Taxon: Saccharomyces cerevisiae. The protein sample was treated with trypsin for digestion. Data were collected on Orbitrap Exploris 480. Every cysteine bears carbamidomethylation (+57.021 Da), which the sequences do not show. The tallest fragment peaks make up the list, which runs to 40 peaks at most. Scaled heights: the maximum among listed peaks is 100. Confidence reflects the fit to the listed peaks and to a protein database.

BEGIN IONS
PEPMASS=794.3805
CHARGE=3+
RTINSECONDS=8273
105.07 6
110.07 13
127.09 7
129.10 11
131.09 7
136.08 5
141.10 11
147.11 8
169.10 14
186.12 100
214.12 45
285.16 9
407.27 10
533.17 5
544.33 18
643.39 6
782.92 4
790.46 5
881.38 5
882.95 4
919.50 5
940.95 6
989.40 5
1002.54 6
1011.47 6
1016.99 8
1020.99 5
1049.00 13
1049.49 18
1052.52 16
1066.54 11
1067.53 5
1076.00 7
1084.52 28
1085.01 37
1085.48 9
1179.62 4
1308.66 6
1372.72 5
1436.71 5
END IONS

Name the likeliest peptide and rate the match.
1. NVAGCDEAKQEIM(ox)EFVHFLK 99%

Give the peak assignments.
y1 +K at 147.11, y3 +FL at 407.27, y4 +H at 544.33, y5 +V at 643.39, y6 +F at 790.46, y7 +E at 919.50, y8 +M(ox) at 1066.54, y9 +I at 1179.62, y10 +E at 1308.66, y11 +Q at 1436.71, y12^2+ +K at 782.92, y14^2+ +EA at 882.95, y17^2+ +GCD at 1049.00, y18^2+ +A at 1084.52, b2 +NV at 214.12, b3 +A at 285.16, y1-18 at 129.10, y8-64 at 1002.54, y11-64 at 1372.72, y16-18^2+ at 1011.47, y17-64^2+ at 1016.99, y18-64^2+ at 1052.52, y18-17^2+ at 1076.00, a2 at 186.12, H immonium at 110.07

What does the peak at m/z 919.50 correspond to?
m/z 919.50, ion y7, the last 7 residues (EFVHFLK), charge 1+.